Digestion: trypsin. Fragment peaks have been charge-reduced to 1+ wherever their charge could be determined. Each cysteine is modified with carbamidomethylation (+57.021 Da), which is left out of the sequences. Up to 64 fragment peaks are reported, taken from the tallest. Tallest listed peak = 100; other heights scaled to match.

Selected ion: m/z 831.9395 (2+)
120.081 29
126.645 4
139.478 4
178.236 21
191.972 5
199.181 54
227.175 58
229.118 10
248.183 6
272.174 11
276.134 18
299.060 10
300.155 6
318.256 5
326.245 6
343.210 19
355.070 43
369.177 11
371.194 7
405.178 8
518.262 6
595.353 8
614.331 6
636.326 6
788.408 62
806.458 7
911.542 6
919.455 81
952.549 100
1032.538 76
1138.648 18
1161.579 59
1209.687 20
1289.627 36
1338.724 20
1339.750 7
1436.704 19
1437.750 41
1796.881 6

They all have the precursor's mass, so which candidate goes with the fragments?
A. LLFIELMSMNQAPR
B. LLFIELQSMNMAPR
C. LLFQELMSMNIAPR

Answer: C
The matched b and y ions number 5 for A, 5 for B and 9 for C.

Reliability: 99%
Explained peaks:
120.08  imm(F)
199.18  a2
227.18  b2
272.17  y2
276.13  int. FQ
343.21  y3
371.19  int. QEL
405.18  int. FQE
518.26  int. LFQE
614.33  b5-NH3
636.33  y11-H2O^2+
788.41  y7
919.46  y8
1032.54  y9
1161.58  y10
1289.63  y11
1436.70  y12